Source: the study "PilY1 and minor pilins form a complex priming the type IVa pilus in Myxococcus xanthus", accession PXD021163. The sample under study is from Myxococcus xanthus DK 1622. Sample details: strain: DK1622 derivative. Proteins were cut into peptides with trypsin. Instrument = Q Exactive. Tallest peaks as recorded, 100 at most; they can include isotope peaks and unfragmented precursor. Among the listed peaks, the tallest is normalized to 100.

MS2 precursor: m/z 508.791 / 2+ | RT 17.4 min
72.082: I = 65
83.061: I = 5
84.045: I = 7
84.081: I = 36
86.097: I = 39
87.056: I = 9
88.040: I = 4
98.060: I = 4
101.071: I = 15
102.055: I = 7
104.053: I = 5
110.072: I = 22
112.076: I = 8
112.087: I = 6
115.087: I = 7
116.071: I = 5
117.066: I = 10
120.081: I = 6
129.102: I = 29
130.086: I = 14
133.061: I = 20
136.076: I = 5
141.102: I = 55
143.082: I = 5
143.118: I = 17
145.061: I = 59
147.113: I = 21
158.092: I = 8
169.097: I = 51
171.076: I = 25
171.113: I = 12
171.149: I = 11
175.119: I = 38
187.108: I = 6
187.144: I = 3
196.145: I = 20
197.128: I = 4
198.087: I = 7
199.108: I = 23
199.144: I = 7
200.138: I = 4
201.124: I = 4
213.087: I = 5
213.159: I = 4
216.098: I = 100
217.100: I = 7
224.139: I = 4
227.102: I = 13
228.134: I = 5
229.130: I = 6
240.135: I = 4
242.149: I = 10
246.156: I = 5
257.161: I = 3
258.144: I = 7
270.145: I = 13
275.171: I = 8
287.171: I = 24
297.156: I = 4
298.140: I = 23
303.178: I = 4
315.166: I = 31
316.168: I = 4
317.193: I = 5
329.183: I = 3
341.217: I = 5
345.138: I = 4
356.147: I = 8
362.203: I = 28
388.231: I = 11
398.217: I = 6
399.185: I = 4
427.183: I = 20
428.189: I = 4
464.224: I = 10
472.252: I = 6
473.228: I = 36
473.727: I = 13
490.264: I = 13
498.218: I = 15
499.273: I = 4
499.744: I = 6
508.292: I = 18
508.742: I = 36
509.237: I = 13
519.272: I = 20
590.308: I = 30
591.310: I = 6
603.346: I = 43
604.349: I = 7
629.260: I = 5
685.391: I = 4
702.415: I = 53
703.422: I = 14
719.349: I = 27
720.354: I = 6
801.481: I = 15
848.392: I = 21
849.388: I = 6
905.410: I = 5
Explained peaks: 216.098 (b3) | 72.082 (immonium V) | 145.061 (b2) | 702.415 (y6) | 603.346 (y5) | 86.097 (immonium L/I) | 84.081 (immonium K-NH3) | 315.166 (b4) | 129.102 (y1-H2O) | 362.203 (y3) | 287.171 (a4) | 147.113 (y1) | 101.071 (immonium Q) | 801.481 (y7) | 130.086 (y1-NH3) | 703.422 (y6 isotope) | 490.264 (y4) | 117.066 (a2) | 275.171 (y2) | 258.144 (y2-NH3) | 604.349 (y5 isotope) | 84.045 (immonium Q-NH3) | 198.087 (b3-H2O) | 217.100 (b3 isotope) | 472.252 (y4-H2O) | 228.134 (internal GAV) | 341.217 (internal VLQ) | 685.391 (y6-NH3) | 297.156 (b4-H2O) | 316.168 (b4 isotope) | 257.161 (y2-H2O) | 329.183 (internal LQS)
Shortlist:
1. SGAVVLQSQK (0.99)
PTMs: none
Cleavages seen: 8 of 9
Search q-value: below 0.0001
Organism: Myxococcus xanthus
Neutral mass: 1015.567 Da